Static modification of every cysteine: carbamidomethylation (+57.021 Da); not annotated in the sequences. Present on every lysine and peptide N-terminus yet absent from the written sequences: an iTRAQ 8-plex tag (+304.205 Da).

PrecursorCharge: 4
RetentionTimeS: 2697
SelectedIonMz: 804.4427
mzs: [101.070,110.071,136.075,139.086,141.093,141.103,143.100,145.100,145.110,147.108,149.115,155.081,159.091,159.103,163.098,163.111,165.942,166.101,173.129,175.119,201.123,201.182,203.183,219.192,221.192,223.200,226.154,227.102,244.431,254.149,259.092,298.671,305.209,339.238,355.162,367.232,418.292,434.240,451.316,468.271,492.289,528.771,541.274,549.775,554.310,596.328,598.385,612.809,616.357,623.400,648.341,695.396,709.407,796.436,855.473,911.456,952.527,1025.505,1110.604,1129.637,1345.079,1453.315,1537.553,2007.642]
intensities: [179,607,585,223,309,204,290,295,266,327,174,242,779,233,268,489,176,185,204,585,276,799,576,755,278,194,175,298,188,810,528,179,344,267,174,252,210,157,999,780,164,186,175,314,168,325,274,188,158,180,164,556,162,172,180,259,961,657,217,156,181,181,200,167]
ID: YQVTDNISITPGVIWISAPEQFK
Confidence: very likely, 90%
PTMs: only the fixed ones
Molecular formula: C135[13C]14H232N34[15N]2O42
Calculated mass: 3213.7535 Da
Precursor error: -3.7 ppm
Matched intensity: 40%
Cleavages seen: 11 of 22
From protein: Porin type major outer membrane protein (MAE_06090, B0JPC0)
Protein positions: 578-600
Observed mass: 3213.742 Da
Order not shown by the fragments: I7-I16, S17-A18, E20-Q21
Ions assigned: 101.070 = imm(Q); 136.075 = imm(Y); 159.091 = imm(W); 254.149 = internal PGV; 305.209 = cleaved tag; 367.232 = internal PGVI; 451.316 = y1; 468.271 = b1; 596.328 = b2; 598.385 = y2; 695.396 = b3; 709.407 = y3-NH3; 796.436 = b4; 855.473 = y4; 911.456 = b5; 952.527 = y5; 1025.505 = b6; 1110.604 = y7

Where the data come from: Source organism: Microcystis aeruginosa. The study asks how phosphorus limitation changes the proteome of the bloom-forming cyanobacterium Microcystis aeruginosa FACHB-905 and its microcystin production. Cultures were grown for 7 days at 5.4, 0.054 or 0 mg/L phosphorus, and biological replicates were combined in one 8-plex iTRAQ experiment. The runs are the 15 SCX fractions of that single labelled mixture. Conditions of this sample: strain: FACHB-905; material: cells; medium: BG-11 with varied phosphorus; time: 7 days; mixed conditions: phosphorus 5.4 mg/L (2 replicates), 0.054 mg/L (3 replicates), 0 mg/L (3 replicates); fraction: SCX fraction 10. Proteins were proteolysed with trypsin. Fragmentation was carried out by HCD, with Q Exactive HF as the instrument.